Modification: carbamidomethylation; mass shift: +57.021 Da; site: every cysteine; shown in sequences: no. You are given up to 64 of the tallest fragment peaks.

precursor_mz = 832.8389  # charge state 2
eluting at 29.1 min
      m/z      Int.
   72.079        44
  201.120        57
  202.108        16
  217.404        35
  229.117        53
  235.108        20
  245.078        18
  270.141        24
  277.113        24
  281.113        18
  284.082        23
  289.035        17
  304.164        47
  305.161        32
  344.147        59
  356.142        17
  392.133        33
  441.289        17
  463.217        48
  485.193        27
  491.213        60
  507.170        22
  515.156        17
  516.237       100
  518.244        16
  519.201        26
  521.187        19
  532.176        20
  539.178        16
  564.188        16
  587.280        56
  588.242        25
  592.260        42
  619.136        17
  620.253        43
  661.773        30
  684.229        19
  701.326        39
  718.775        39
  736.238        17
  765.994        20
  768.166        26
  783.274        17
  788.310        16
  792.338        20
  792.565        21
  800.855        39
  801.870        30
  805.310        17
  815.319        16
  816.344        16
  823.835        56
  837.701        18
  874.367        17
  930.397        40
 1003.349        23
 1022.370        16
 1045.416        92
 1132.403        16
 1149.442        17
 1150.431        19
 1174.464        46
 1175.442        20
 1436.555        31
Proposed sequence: VEDFEN(+0.98)GGDGGAPDER 99%
Bonds covered: 10 of 15
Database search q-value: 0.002
Residues the ladder does not order: V1-E2, P13-D14, E15-R16
Labelled peaks: [(304.164, "y2"), (516.237, "y4"), (587.280, "y5"), (701.326, "y7"), (816.344, "y8"), (930.397, "y10"), (1045.416, "y11"), (1174.464, "y12"), (1436.555, "y14"), (718.775, "y14 2+"), (229.117, "b2"), (344.147, "b3"), (491.213, "b4"), (620.253, "b5"), (1149.442, "b12"), (1003.349, "b10-H2O"), (1132.403, "b12-NH3"), (201.120, "a2"), (463.217, "a4"), (592.260, "a5"), (823.835, "parent-H2O 2+"), (245.078, "internal ED"), (507.170, "internal DFEN(+0.98)"), (521.187, "internal EDFE"), (72.079, "imm. V")]

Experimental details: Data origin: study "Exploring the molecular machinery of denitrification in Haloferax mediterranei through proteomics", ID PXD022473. The sample derives from Haloferax mediterranei ATCC 33500. Recorded for this sample: strain: R-4 (ATCC 33500); material: membrane fraction (detergent micelles); genotype: wild type; treatment: anaerobic with 50 mM nitrate (denitrifying); time: 6 days anaerobic incubation; medium: 20% salt water with 0.5% yeast extract; extract: Triton X-100 solubilised membrane proteins; method: reversed-phase peptide LC, positive ESI QTOF, Auto MS/MS. Digestion of the proteins employed trypsin. The fragmentation method was CID.